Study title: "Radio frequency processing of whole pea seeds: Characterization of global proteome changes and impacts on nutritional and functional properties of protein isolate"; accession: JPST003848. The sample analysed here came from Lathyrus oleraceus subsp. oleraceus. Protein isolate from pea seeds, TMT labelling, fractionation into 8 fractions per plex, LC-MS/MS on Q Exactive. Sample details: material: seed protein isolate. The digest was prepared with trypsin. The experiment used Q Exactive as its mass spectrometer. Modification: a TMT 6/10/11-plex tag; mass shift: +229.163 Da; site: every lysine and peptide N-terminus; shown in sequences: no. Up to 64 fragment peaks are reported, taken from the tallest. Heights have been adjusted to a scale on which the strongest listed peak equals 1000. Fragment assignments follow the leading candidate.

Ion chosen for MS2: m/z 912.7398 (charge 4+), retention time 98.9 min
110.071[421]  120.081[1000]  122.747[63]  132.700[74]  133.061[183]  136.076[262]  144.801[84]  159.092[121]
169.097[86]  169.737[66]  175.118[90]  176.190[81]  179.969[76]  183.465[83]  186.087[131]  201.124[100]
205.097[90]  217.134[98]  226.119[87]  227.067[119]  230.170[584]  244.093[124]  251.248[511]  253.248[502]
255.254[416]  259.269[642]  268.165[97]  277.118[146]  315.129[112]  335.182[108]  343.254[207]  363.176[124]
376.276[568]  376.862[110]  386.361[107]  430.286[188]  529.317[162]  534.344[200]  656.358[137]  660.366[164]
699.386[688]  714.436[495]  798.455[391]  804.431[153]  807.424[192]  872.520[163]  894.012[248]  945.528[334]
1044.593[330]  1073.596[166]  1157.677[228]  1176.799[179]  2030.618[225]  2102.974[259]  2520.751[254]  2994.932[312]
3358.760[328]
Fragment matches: 133.06 (y1 +N), 343.25 (b1 +L), 430.29 (b2 +S), 699.39 (b5 +PGD), 798.46 (b6 +V), 945.53 (b7 +F), 1044.59 (b8 +V), 1157.68 (b9 +I), 894.01 (b16²⁺), 244.09 (y2-H2O), 315.13 (y3-H2O), 226.12 (int PAG), 268.17 (int PVA), 363.18 (int PAGH), 110.07 (immonium H), 120.08 (immonium F), 230.17 (cleaved tag)
Possible sequences:
1. LSPGDVFVIPAGHPVAINASSDLNLIGFGINAEN (prob. 90%)
Mods: only the fixed ones; Calculated mass: 3646.9198 Da; Error: +2.8 ppm; Share of listed intensity explained: 40%; Bonds covered: 9 of 33; Precursor neutral mass: 3646.930 Da; Peptide ends: one end was not made by the enzyme; Order not shown by the fragments: P3-D5, P10-A16, I17-E33